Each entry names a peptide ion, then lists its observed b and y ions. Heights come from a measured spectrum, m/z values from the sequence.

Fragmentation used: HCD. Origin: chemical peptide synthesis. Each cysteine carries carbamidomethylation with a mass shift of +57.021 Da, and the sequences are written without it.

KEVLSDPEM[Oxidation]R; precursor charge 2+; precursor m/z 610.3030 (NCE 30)
- 175.1190 | 55 [y1+]
- 258.1448 | 170 [b2+]
- 322.1544 | 142 [y2+]
- 357.2133 | 285 [b3+]
- 375.6580 | 3 [y6++]
- 385.2082 | 3 [b7++]
- 432.2000 | 11 [y7++]
- 451.1969 | 7 [y3+]
- 470.2973 | 187 [b4+]
- 481.7342 | 10 [y8++]
- 523.2471 | 3 [b9++]
- 546.2555 | 16 [y9++]
- 548.2497 | 999 [y4+]
- 557.3293 | 61 [b5+]
- 663.2767 | 102 [y5+]
- 672.3563 | 453 [b6+]
- 750.3087 | 339 [y6+]
- 863.3928 | 267 [y7+]
- 898.4517 | 199 [b8+]
- 962.4612 | 292 [y8+]
- 1045.4871 | 6 [b9+]
- 1091.5038 | 169 [y9+]

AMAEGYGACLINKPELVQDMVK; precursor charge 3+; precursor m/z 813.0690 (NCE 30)
- 147.1128 | 141 [y1+]
- 203.0849 | 999 [b2+]
- 246.1812 | 113 [y2+]
- 274.1220 | 497 [b3+]
- 377.2217 | 156 [y3+]
- 403.1646 | 133 [b4+]
- 460.1860 | 108 [b5+]
- 492.2487 | 100 [y4+]
- 529.7812 | 80 [y9++]
- 593.8287 | 71 [y10++]
- 620.3073 | 135 [y5+]
- 623.2494 | 40 [b6+]
- 650.8501 | 76 [y11++]
- 707.3922 | 112 [y12++]
- 719.3756 | 107 [y6+]
- 751.3079 | 54 [b8+]
- 763.9342 | 92 [y13++]
- 832.4597 | 75 [y7+]
- 843.9495 | 221 [y14++]
- 879.4681 | 160 [y15++]
- 907.9788 | 737 [y16++]
- 961.5023 | 39 [y8+]
- 989.5104 | 238 [y17++]
- 1018.0212 | 910 [y18++]
- 1058.5551 | 722 [y9+]
- 1082.5425 | 345 [y19++]
- 1118.0610 | 583 [y20++]
- 1186.6500 | 117 [y10+]
- 1300.6930 | 310 [y11+]
- 1413.7770 | 123 [y12+]
- 1526.8611 | 53 [y13+]

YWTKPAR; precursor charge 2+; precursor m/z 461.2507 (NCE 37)
- 175.1190 | 177 [y1+]
- 236.1555 | 11 [y4++]
- 246.1561 | 12 [y2+]
- 286.6794 | 13 [y5++]
- 343.2088 | 417 [y3+]
- 350.1499 | 71 [b2+]
- 379.7190 | 61 [y6++]
- 471.3038 | 215 [y4+]
- 572.3515 | 999 [y5+]
- 758.4308 | 166 [y6+]

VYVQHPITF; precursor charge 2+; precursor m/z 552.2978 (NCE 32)
- 166.0863 | 780 [y1+]
- 263.1390 | 943 [b2+]
- 267.1339 | 713 [y2+]
- 362.2074 | 89 [b3+]
- 419.2345 | 25 [b7++]
- 421.2320 | 22 [y7++]
- 469.7584 | 29 [b8++]
- 477.2708 | 583 [y4+]
- 490.2660 | 58 [b4+]
- 614.3297 | 380 [y5+]
- 627.3250 | 394 [b5+]
- 724.3777 | 300 [b6+]
- 742.3882 | 168 [y6+]
- 837.4617 | 236 [b7+]
- 841.4567 | 999 [y7+]
- 938.5094 | 102 [b8+]
- 1004.5200 | 573 [y8+]

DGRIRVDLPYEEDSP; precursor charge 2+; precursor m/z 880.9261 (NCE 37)
- 116.0706 | 352 [y1+]
- 203.1026 | 216 [y2+]
- 329.1568 | 82 [b3+]
- 406.7223 | 512 [b7++]
- 442.2408 | 20 [b4+]
- 463.2643 | 65 [b8++]
- 511.7907 | 78 [b9++]
- 593.3224 | 92 [b10++]
- 598.3420 | 26 [b5+]
- 657.8437 | 226 [b11++]
- 697.4104 | 151 [b6+]
- 722.3650 | 539 [b12++]
- 739.2781 | 14 [y6+]
- 779.8784 | 999 [b13++]
- 812.4373 | 284 [b7+]
- 823.3945 | 264 [b14++]
- 823.4127 | 264 [y14++]
- 836.3309 | 46 [y7+]
- 925.5214 | 45 [b8+]
- 949.4149 | 59 [y8+]
- 1022.5742 | 13 [b9+]

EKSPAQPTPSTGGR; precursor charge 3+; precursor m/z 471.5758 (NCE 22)
- 258.1448 | 16 [b2+]
- 287.6508 | 215 [y6++]
- 289.1619 | 12 [y3+]
- 321.1663 | 47 [b6++]
- 338.1747 | 5 [y7++]
- 345.1768 | 14 [b3+]
- 369.6927 | 39 [b7++]
- 386.7010 | 269 [y8++]
- 390.2096 | 22 [y4+]
- 420.2165 | 183 [b8++]
- 442.2296 | 16 [b4+]
- 450.7303 | 6 [y9++]
- 477.2416 | 53 [y5+]
- 513.2667 | 34 [b5+]
- 534.7753 | 4 [y11++]
- 574.2944 | 999 [y6+]
- 578.2913 | 28 [y12++]
- 641.3253 | 168 [b6+]
- 642.3387 | 48 [y13++]
- 675.3420 | 36 [y7+]
- 772.3948 | 265 [y8+]
- 839.4258 | 47 [b8+]

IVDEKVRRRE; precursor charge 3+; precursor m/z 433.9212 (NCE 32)
- 148.0604 | 4 [y1+]
- 213.1598 | 66 [b2+]
- 304.1616 | 44 [y2+]
- 308.6855 | 8 [y4++]
- 328.1867 | 14 [b3+]
- 358.2197 | 4 [y5++]
- 422.2672 | 200 [y6++]
- 460.2627 | 19 [y3+]
- 486.7885 | 420 [y7++]
- 544.3020 | 838 [y8++]
- 585.3243 | 647 [b5+]
- 593.8362 | 999 [y9++]

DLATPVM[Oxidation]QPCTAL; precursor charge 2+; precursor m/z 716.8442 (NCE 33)
- 132.1019 | 296 [y1+]
- 203.1390 | 234 [y2+]
- 229.1183 | 999 [b2+]
- 300.1554 | 665 [b3+]
- 304.1867 | 34 [y3+]
- 401.2031 | 381 [b4+]
- 561.2701 | 358 [y5+]
- 597.3243 | 22 [b6+]
- 744.3597 | 39 [b7+]
- 872.4182 | 100 [b8+]
- 1032.4852 | 67 [y9+]

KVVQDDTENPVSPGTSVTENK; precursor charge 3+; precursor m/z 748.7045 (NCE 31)
- 261.1557 | 86 [y2+]
- 327.2391 | 50 [b3+]
- 455.2976 | 28 [b4+]
- 466.7378 | 318 [y9++]
- 491.2460 | 113 [y4+]
- 510.2538 | 107 [y10++]
- 515.2460 | 142 [b9++]
- 563.7724 | 105 [b10++]
- 570.3246 | 16 [b5+]
- 590.3144 | 24 [y5+]
- 608.3144 | 61 [y12++]
- 677.3464 | 98 [y6+]
- 705.3490 | 21 [b13++]
- 778.3941 | 62 [y7+]
- 786.3992 | 77 [b7+]
- 835.4156 | 182 [y8+]
- 915.4418 | 275 [b8+]
- 932.4683 | 747 [y9+]
- 1019.5004 | 843 [y10+]
- 1029.4847 | 999 [b9+]
- 1118.5688 | 42 [y11+]
- 1215.6216 | 51 [y12+]
- 1225.6060 | 58 [b11+]
- 1312.6379 | 52 [b12+]

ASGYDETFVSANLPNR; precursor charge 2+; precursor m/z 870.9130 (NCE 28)
- 159.0764 | 20 [b2+]
- 175.1190 | 28 [y1+]
- 379.1612 | 26 [b4+]
- 386.2146 | 319 [y3+]
- 494.1881 | 42 [b5+]
- 499.2987 | 80 [y4+]
- 613.3416 | 86 [y5+]
- 623.2308 | 28 [b6+]
- 684.3787 | 122 [y6+]
- 724.2784 | 28 [b7+]
- 771.4108 | 508 [y7+]
- 870.4792 | 999 [y8+]
- 970.4153 | 23 [b9+]
- 1017.5476 | 279 [y9+]
- 1118.5953 | 209 [y10+]
- 1247.6378 | 83 [y11+]
- 1355.6113 | 34 [b13+]
- 1362.6648 | 181 [y12+]